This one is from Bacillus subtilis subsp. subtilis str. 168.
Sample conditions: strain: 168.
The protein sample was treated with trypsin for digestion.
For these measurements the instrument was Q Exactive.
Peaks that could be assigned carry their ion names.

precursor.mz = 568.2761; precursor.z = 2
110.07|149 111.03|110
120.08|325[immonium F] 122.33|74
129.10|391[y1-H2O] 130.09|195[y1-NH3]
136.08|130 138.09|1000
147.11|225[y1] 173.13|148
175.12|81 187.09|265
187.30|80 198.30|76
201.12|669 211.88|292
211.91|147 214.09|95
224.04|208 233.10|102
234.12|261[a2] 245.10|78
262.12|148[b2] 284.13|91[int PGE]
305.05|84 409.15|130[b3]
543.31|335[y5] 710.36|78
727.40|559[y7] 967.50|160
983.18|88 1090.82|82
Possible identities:
  NFM(+15.99)PSPGEIK, probability 0.90
Formula: C50H78N12O16S
Calculated monoisotopic mass: 1134.5379 Da
Mass error: -0.3 ppm
Intensity explained: 39%
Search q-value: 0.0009
Measured neutral mass: 1134.538 Da
Order not fixed by the main ion series: N1-F2, P4-S5, P6-I9